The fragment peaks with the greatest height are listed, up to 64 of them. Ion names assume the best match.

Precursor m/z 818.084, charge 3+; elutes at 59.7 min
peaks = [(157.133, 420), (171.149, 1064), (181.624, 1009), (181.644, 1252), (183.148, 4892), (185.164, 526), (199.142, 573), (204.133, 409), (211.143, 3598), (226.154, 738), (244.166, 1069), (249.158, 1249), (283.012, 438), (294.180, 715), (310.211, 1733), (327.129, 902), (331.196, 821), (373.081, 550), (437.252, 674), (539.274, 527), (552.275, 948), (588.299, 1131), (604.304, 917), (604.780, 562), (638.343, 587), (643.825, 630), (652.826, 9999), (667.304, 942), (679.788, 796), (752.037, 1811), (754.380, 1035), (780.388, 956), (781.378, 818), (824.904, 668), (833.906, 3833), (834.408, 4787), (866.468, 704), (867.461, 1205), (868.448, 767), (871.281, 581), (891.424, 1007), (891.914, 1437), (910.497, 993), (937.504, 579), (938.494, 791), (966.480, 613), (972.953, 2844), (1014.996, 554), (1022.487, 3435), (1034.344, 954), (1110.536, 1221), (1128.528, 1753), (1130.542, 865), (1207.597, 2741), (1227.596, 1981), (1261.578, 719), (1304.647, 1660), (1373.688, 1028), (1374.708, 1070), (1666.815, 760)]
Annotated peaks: 244.166 [y2 +PK], 331.196 [y3 +S], 910.497 [y8], 1128.528 [y10 +CD], 1227.596 [y11 +V], 1666.815 [y15], 833.906 [y15++], 891.424 [y16++ +D], 972.953 [y17++ +Y], 1022.487 [y18++ +V], 752.037 [y20+++ +PI], 199.142 [b2 +VV], 226.154 [y2-H2O], 1110.536 [y10-H2O], 824.904 [y15-H2O++], 171.149 [a2], 310.211 [VPI internal], 327.129 [DPN internal], 588.299 [PIVYD internal], 834.408 [y15++ isotope]
Best match: VVPIVYDPNDIVCDHSEILSPK 90%
Mods: none
Elemental formula: C110H174N26O35S
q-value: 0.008
Observed mass: 2451.230 Da
Residues the ladder does not order: P3-I4, P8-I11, C13-D14, H15-L19, P21-K22

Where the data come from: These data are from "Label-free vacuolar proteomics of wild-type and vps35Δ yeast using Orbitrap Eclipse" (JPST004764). Sample from Saccharomyces cerevisiae. Enzyme used for proteolysis: trypsin. How were the spectra acquired? On Orbitrap Eclipse, using HCD.